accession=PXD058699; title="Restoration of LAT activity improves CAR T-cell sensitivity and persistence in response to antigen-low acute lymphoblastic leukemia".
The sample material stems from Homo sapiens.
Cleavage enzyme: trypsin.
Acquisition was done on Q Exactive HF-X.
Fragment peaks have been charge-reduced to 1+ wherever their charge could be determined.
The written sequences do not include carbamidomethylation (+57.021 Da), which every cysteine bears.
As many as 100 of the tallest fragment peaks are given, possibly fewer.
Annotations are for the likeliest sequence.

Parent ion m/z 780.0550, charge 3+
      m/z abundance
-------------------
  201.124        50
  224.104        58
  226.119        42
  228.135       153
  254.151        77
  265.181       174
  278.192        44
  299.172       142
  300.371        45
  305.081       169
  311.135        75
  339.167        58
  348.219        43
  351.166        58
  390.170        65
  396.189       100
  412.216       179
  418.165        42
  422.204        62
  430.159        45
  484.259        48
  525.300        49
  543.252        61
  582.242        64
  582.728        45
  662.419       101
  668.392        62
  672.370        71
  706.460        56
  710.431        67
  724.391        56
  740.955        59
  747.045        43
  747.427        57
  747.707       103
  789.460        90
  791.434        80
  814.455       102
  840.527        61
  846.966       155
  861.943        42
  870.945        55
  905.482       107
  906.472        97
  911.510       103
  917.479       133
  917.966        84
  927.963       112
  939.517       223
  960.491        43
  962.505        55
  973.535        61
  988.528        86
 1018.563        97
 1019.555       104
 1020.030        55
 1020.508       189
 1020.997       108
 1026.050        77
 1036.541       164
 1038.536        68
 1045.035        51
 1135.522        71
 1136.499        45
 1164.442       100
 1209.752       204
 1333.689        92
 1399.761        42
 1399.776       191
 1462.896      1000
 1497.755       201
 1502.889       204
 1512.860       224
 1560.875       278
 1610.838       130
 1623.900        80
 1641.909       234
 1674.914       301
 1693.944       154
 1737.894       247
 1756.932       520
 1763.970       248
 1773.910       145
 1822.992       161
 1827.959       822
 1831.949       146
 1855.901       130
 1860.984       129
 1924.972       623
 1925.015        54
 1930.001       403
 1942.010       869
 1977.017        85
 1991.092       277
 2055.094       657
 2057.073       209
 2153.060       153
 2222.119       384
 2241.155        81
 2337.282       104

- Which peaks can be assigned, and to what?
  {"265.181": "y2", "299.172": "b3", "348.219": "y3-64", "396.189": "b4-17", "412.216": "y3", "430.159": "internal NADE", "484.259": "b5", "525.300": "y4", "672.370": "y5", "861.943": "y14-17^2+", "927.963": "y15^2+", "1020.508": "y17^2+", "1135.522": "y9", "1399.776": "y12-98", "1497.755": "y12", "1512.860": "y13-98", "1610.838": "y13", "1641.909": "y14-98", "1756.932": "y15-98", "1827.959": "y16-98", "1942.010": "y17-98", "2055.094": "y18-98", "2153.060": "y18"}

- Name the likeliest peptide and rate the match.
  GQLNADEISLR(+6)PAQS(ph)FLM(ox)NK(+4) (prob. 99%)

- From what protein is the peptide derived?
  Eukaryotic translation initiation factor 4 gamma 2 (EIF4G2, P78344), residues 465 to 484.

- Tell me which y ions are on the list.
  y2, y3, y4, y5, y9, y12, y13, y15, y17 and y18.

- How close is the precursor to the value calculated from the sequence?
  The calculated m/z comes out at 780.0551, for an error of -0.1 ppm.

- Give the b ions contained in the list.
  b3 and b5.